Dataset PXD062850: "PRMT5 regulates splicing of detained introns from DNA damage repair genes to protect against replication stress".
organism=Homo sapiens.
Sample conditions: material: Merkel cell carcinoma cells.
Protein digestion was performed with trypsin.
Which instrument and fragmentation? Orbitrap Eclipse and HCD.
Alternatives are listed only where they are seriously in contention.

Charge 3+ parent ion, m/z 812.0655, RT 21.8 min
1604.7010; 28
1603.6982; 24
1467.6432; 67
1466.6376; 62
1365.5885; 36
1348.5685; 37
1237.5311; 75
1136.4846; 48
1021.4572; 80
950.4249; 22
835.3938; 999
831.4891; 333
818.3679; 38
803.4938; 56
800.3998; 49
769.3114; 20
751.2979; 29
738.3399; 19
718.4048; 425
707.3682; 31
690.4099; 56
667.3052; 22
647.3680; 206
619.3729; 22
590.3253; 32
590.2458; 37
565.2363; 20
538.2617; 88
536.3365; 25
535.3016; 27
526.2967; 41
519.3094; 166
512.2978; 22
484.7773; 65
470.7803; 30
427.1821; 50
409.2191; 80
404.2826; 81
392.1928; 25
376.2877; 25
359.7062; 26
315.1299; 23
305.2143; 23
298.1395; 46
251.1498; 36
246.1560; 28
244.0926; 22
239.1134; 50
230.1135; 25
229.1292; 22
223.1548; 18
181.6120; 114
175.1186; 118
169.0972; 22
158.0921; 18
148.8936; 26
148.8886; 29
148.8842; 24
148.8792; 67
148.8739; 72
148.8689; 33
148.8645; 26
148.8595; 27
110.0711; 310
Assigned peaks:
y1 175.1186
y2 246.1560
y3 409.2191
y4 538.2617
y5 667.3052
y6 738.3399
y7 835.3938
y8 950.4249
y9 1021.4572
y10 1136.4846
y11 1237.5311
y12 1365.5885
y13 1466.6376
y14 1603.6982
b1 404.2826
b2 519.3094
b3 647.3680
b4 718.4048
b5 831.4891
b6^2 484.7773
b7^2 535.3016
b10^2 707.3682
b12^2 800.3998
y1-17 158.0921
y2-17 229.1292
y3-17 392.1928
y7-17 818.3679
y12-17 1348.5685
b7-18^2 526.2967
b8-18^2 590.3253
a1 376.2877
a3 619.3729
a4 690.4099
a5 803.4938
int(PA) 169.0972
int(LH-28) 223.1548
int(TQ) 230.1135
int(HT) 239.1134
int(DQ) 244.0926
int(LH) 251.1498
int(PAE) 298.1395
int(DQA) 315.1299
int(PAEE) 427.1821
int(PAEEY) 590.2458
imm. H 110.0711
intact tag 305.2143
y13 13C 1467.6432
y14 13C 1604.7010
Top hit: (tmtpro)-VDQALHTQTDADPAEEYAR (99%)
Molecular formula: C97[13C]7H161N27[15N]2O38
Theoretical neutral mass: 2433.1733 Da
Intensity explained: 88%
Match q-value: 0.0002
Observed mass: 2433.175 Da
Residues the ladder does not order: none